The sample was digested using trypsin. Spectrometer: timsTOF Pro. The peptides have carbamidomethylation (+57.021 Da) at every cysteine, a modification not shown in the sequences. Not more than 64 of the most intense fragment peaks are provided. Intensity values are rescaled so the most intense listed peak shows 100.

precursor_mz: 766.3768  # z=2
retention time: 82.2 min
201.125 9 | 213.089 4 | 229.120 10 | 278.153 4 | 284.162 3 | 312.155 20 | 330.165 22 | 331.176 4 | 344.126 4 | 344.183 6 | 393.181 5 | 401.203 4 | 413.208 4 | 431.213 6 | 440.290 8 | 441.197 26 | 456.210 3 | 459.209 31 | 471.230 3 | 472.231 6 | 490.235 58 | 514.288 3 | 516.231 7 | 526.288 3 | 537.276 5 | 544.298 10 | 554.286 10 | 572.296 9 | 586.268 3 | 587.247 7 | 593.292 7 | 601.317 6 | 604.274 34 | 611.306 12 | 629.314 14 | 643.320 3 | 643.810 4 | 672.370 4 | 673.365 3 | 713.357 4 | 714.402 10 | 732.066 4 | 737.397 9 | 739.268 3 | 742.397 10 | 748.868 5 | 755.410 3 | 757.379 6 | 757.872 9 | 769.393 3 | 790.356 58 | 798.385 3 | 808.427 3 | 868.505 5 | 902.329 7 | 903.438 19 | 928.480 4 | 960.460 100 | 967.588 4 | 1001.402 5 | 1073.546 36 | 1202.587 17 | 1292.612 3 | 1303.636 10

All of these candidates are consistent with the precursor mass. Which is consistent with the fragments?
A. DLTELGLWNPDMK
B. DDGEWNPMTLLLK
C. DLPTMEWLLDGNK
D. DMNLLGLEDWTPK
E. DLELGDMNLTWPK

A, sequence DLTELGLWNPDMK.

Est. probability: 0.99
Annotation: y8 960.46 | y6 790.36 | y4 490.24 | y9 1073.55 | y5 604.27 | b4 459.21 | b4-H2O 441.20 | b3 330.17 | b3-H2O 312.16 | y7 903.44 | y10 1202.59 | b6 629.31 | b6-H2O 611.31 | a5 544.30 | a7 714.40 | y11 1303.64 | b7 742.40 | b2 229.12 | b5-H2O 554.29 | b5 572.30 | a2 201.13 | y5-NH3 587.25 | int LTE 344.18 | prec-H2O²⁺ 757.38 | a6 601.32 | a4 431.21 | y9²⁺ 537.28 | y3 393.18 | b8 928.48 | int TELG 401.20 | y11-NH3²⁺ 643.81 | int PD 213.09 | y2 278.15 | int PDM 344.13 | y5-H2O 586.27 | y11-H2O²⁺ 643.32